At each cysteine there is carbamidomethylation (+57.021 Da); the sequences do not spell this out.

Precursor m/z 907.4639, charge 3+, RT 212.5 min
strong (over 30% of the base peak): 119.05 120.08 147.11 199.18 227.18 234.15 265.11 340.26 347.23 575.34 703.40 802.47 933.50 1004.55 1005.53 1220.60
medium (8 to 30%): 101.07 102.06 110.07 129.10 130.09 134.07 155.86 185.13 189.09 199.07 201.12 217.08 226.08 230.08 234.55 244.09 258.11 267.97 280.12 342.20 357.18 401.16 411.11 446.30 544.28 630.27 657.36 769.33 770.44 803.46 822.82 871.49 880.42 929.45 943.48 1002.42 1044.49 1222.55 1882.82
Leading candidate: ILLLDMATSALDNESEAMVQEVLSK
Reliability: near certain, 99%
PTMs: none | Calculated monoisotopic mass: 2719.3660 Da | Protein: Bile salt export pump (ABCB11, O95342) | Protein positions: 579-603 | Measured neutral mass: 2719.370 Da | Stretches of unproven order: L4-A7, S9-E14, S15-E16
Peak assignments:
| m/z | ion |
|---|---|
| 147.11 | y1 |
| 234.15 | y2 |
| 347.23 | y3 |
| 446.30 | y4 |
| 575.34 | y5 |
| 703.40 | y6 |
| 802.47 | y7 |
| 933.50 | y8 |
| 1004.55 | y9 |
| 1220.60 | y11 |
| 227.18 | b2 |
| 340.26 | b3 |
| 770.44 | b7 |
| 871.49 | b8 |
| 129.10 | y1-H2O |
| 130.09 | y1-NH3 |
| 199.18 | a2 |
| 185.13 | AL internal |
| 189.09 | TS internal |
| 199.07 | ES-H2O internal |
| 201.12 | LS internal |
| 217.08 | ES internal |
| 226.08 | NE-H2O internal |
| 230.08 | DN internal |
| 244.09 | NE internal |
| 258.11 | QE internal |
| 342.20 | LLD internal |
| 357.18 | VQE internal |
| 101.07 | immonium Q |
| 102.06 | immonium E |

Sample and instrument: The origin of the sample is Homo sapiens. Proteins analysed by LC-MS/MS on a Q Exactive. Sample conditions: method: Q Exactive, LC-MS/MS. Enzyme: trypsin. Fragmented using HCD.